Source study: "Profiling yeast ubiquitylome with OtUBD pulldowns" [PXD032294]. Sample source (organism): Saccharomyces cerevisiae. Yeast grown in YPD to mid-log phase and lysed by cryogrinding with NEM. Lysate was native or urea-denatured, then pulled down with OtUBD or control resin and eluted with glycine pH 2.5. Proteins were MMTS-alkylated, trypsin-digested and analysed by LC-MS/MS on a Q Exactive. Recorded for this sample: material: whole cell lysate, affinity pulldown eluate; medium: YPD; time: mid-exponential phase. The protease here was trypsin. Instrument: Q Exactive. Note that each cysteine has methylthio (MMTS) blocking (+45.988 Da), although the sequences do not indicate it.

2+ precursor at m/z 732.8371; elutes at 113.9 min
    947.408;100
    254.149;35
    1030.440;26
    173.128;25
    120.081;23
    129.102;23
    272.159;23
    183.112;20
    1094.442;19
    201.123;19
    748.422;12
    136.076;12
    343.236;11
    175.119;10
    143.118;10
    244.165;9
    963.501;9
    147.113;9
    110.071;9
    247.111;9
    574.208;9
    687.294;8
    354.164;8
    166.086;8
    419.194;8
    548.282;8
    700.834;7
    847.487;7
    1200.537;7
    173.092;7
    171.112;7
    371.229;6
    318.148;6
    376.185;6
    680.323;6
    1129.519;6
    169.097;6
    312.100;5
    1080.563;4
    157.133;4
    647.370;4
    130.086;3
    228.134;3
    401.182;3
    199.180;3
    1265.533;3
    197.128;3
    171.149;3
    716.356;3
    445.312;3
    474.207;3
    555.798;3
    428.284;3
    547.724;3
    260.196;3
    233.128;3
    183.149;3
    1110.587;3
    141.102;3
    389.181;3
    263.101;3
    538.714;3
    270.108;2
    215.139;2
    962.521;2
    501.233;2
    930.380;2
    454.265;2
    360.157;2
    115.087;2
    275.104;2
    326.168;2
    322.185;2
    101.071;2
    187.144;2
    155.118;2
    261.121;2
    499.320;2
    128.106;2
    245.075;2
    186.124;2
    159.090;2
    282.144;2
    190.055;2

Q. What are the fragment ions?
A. y1 +R at 175.119, y4 +CYS at 574.208, y5 +L at 687.294, y7 +PY at 947.408, y7(2+) at 474.207, y8 +M[Oxidation] at 1094.442, y8(2+) at 547.724, b2 +VT at 201.123, b3 +A at 272.159, b4 +V at 371.229, y7-17 at 930.380, y8-64 at 1030.440, y8-18(2+) at 538.714, y9-64 at 1129.519, b2-18 at 183.112, b3-18 at 254.149, b5-64 at 454.265, a2 at 173.128, a3 at 244.165, p-64(2+) at 700.834, internal-AV-28 at 143.118, internal-AV at 171.112, internal-TA at 173.092, internal-PY-28 at 233.128, internal-VM[Oxidation] at 247.111, internal-PY at 261.121, internal-AVM[Oxidation] at 318.148, internal-TAVM[Oxidation] at 419.194, Y immonium at 136.076

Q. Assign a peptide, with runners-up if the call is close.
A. VTAVM[Oxidation]PYLCYSR (almost certain)

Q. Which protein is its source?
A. Ribose-phosphate pyrophosphokinase 5 (PRS5, Q12265), residues 87 to 98.

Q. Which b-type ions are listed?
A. b2, b3 and b4.

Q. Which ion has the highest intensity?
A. The annotation at m/z 947.408 is y7, which stands for the last 7 residues (PYLCYSR), charge 1+.

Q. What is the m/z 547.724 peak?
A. The peak at m/z 547.724 is the ion y8(2+), which here means the last 8 residues (MPYLCYSR), charge 2+.